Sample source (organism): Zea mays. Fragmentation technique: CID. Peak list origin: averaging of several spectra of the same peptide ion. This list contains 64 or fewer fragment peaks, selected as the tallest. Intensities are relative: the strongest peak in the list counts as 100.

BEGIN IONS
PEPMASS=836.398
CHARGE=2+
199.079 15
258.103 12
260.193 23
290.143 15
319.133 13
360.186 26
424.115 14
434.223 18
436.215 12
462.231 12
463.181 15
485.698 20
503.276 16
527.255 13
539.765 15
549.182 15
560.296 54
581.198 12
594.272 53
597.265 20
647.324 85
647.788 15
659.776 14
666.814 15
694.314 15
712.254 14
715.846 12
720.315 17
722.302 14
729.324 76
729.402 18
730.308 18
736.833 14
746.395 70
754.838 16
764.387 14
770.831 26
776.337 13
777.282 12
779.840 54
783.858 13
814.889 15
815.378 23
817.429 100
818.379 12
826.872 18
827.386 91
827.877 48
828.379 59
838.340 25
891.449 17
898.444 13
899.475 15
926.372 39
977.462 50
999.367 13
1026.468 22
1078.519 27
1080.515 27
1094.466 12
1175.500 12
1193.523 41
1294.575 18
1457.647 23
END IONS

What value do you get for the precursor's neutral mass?
1670.781 Da, i.e. (m/z − 1.00728) × 2.

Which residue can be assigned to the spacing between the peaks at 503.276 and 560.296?
It works out to 57.020, which fits glycine (G) (residue mass 57.021).

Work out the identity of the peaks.
y2 +LK at 260.193; y4 +QD at 503.276; y5 +G at 560.296; y6 +S at 647.324; y7 +V at 746.395; y8 +A at 817.429; y9 +C[Carbamidomethyl] at 977.462; y10 +T at 1078.519; y10^2 at 539.765; y11 +D at 1193.523; y11^2 at 597.265; y12 +T at 1294.575; y12^2 at 647.788; y13 +Y at 1457.647; y13^2 at 729.324; y14^2 +T at 779.840; b5 at 594.272; b8 +TC[Carbamidomethyl]A at 926.372; y11-H2O at 1175.500; y13-H2O^2 at 720.315; y14-H2O^2 at 770.831; b3-H2O at 360.186; b10-H2O at 1094.466; precursor-H2O^2 at 827.386; precursor-NH3^2 at 827.877; precursor-NH3^2 M+1 at 828.379

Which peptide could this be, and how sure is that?
ITYTDTC[Carbamidomethyl]AVSGQDLK, 99%

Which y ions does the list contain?
y2, y4, y5, y6, y7, y8, y9, y10, y11, y12, y13 and y14.

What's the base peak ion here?
The ion at m/z 817.429 is y8, corresponding to the last 8 residues (AVSGQDLK), charge 1+.